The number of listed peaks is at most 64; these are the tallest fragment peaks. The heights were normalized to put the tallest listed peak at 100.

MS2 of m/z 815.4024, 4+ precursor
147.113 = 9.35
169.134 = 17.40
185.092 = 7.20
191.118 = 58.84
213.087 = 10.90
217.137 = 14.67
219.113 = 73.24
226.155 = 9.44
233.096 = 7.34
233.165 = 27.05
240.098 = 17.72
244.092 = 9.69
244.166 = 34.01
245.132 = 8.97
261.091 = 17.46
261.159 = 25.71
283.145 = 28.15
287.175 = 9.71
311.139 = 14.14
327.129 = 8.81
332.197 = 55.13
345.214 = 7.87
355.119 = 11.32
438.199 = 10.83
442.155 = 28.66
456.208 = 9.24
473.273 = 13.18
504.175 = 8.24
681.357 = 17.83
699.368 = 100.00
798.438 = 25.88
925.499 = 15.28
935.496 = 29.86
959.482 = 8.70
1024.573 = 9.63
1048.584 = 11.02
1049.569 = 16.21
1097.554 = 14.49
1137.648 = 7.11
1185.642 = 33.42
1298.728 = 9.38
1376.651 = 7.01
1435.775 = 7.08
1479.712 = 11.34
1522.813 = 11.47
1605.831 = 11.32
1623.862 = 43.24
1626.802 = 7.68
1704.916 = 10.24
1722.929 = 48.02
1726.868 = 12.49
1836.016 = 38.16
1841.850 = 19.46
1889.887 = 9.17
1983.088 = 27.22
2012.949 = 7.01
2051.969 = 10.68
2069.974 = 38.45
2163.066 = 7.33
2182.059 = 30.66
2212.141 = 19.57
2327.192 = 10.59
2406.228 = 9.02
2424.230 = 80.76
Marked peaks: 147.113 (y(1) +K), 244.166 (y(2) +P), 345.214 (y(3) +T), 473.273 (y(5) +GA), 699.368 (y(7) +PE), 798.438 (y(8) +V), 935.496 (y(9) +H), 1048.584 (y(10) +L), 1185.642 (y(11) +H), 1298.728 (y(12) +I), 1435.775 (y(13) +H), 1522.813 (y(14) +S), 1623.862 (y(15) +T), 1722.929 (y(16) +V), 1836.016 (y(17) +L), 1983.088 (y(18) +F), 2212.141 (y(20) +ND), 2327.192 (y(21) +D), 2424.230 (y(22) +P), 219.113 (b(2) +AF), 332.197 (b(3) +L), 226.155 (y(2)-H2O), 681.357 (y(7)-H2O), 1704.916 (y(16)-H2O), 2406.228 (y(22)-H2O), 191.118 (a(2)), 185.092 (int(DP-CO)), 213.087 (int(DP)), 217.137 (int(LM-CO)), 233.096 (int(ME-CO)), 233.165 (int(FL-CO)), 244.092 (int(QD)), 245.132 (int(LM)), 261.091 (int(ME)), 261.159 (int(FL)), 327.129 (int(PDN)), 442.155 (int(DPDN)), 456.208 (int(PEGAT)), 504.175 (int(MEQD))
Candidate peptides: {"AFLMEQDPDNDFLVTSHIHLHVPEGATPK": "firm, 99%"}
Chemical formula: C146H220N38O45S | Monoisotopic mass: 3257.5815 Da | Precursor mass error: -0.3 ppm | Intensity explained: 73% | Cleavages seen: 21 of 28 | From protein: Lon protease homolog, mitochondrial (Lonp1, A0A9J7G0I4) | Residues: 823-851 | Observed mass: 3257.580 Da | Residues the ladder does not order: A1-F2, M4-D7, N10-D11, P23-E24, G25-A26

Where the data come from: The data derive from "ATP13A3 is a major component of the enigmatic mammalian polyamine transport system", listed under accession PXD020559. Species: Cricetulus griseus. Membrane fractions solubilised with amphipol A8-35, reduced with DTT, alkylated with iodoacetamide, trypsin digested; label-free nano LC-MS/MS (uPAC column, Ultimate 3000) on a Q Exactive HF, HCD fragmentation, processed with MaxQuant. Recorded for this sample: strain: CHO cells; material: cells; extract: membrane fraction. Peptides were generated by digestion with trypsin. The data come from Q Exactive HF. Fragments with a clear isotope pattern were recalculated as singly charged ions.